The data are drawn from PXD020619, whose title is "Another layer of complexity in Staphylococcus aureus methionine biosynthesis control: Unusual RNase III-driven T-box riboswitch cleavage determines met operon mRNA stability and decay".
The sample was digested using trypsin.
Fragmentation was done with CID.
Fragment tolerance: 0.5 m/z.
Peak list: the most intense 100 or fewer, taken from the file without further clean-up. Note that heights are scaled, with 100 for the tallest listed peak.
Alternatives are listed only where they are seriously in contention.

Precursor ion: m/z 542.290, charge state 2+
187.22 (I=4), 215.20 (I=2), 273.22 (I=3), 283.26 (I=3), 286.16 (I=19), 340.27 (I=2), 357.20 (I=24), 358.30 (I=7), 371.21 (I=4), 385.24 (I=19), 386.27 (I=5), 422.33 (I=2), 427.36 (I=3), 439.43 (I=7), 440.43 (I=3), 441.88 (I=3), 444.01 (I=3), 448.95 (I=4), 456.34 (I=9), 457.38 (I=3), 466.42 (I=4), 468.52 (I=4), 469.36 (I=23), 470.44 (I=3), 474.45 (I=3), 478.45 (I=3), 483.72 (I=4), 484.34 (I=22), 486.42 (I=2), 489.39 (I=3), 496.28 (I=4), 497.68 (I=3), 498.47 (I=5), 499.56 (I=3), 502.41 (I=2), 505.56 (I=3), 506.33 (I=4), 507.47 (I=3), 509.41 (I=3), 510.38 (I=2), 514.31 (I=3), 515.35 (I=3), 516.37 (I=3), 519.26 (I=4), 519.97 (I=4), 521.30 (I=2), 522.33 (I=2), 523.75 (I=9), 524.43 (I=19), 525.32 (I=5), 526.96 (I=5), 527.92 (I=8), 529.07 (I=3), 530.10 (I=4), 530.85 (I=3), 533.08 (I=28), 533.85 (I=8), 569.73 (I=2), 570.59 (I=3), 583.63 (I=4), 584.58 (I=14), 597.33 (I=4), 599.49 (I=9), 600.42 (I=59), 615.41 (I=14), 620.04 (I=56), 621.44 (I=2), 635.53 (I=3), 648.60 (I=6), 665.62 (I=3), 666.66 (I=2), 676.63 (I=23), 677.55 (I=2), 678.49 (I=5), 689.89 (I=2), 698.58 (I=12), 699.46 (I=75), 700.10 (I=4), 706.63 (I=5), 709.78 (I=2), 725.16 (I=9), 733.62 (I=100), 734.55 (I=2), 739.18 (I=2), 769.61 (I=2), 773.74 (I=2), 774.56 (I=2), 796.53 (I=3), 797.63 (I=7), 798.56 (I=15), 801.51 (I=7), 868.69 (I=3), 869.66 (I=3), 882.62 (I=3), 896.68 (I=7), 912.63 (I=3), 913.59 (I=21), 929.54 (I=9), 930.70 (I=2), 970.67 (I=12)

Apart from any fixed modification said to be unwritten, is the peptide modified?
Reportable modification: yes; a heavy SILAC label on K9.

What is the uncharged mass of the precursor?
The expression (m/z − 1.00728) × 2 evaluates to 1082.565 Da.

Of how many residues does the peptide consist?
9 amino acid residues.

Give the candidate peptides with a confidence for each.
LGDVVMWQK[Label:13C(6)15N(2)]
How sure: 0.99
Also possible: none

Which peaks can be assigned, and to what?
  283.26 y2
  469.36 y3
  600.42 y4
  699.46 y5
  798.56 y6
  913.59 y7
  970.67 y8
  286.16 b3
  385.24 b4
  484.34 b5
  615.41 b6
  801.51 b7
  929.54 b8
  466.42 b5-H2O
  456.34 a5
  386.27 b4 isotope
  470.44 y3 isotope
  930.70 b8 isotope

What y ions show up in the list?
y2, y3, y4, y5, y6, y7 and y8.

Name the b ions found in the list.
b3, b4, b5, b6, b7 and b8.

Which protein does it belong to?
D-isomer specific 2-hydroxyacid dehydrogenase (NWMN_0801, A0A0H3KBQ5), residues 21 to 29.